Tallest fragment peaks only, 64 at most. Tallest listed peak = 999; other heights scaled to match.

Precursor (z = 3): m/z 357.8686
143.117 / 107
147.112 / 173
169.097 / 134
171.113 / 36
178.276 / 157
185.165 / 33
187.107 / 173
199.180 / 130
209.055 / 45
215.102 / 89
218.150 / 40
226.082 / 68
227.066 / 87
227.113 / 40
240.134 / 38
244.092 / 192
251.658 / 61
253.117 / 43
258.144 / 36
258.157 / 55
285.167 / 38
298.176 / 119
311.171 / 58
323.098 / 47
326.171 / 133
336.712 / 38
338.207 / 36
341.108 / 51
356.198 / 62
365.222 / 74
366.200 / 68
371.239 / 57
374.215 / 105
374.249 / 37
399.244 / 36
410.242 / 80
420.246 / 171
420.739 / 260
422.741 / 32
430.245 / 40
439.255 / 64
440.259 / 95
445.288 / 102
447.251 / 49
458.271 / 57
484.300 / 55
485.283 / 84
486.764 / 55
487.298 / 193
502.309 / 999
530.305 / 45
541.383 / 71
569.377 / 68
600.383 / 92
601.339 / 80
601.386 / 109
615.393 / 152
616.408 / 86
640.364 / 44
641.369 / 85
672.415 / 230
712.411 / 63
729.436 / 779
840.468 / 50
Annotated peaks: y1 +K at 147.112, y2 +A at 218.150, y3 +R at 374.249, y4 +A at 445.288, y5 +G at 502.309, y5(2+) at 251.658, y6 +L at 615.393, y7 +G at 672.415, y7(2+) at 336.712, y8 +G at 729.436, y8(2+) at 365.222, y10(2+) +DQ at 486.764, b2 +VD at 215.102, y5-NH3 at 485.283, y8-NH3 at 712.411, y9-NH3 at 840.468, y9-NH3(2+) at 420.739, a2 at 187.107, internal-GL-CO at 143.117, internal-GL at 171.113, internal-DQ at 244.092, internal-GAR at 285.167
Assignment: VDQGGLGARAK
Confidence in the match: 0.99
PTMs: none; Precursor error: +0.7 ppm; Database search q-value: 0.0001; Protein match: Ras GTPase-activating protein nGAP (RASAL2, Q9UJF2); Residues: 873-883; Taxon: Homo sapiens; Measured neutral mass: 1070.584 Da; Order not fixed by the main ion series: none

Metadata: Species in the dataset: Homo sapiens and Mus musculus. Recorded for this sample: genotype: JMJD5 wild type. The digesting enzyme was trypsin. Instrument used: Orbitrap Fusion Lumos. Fragmentation used: HCD.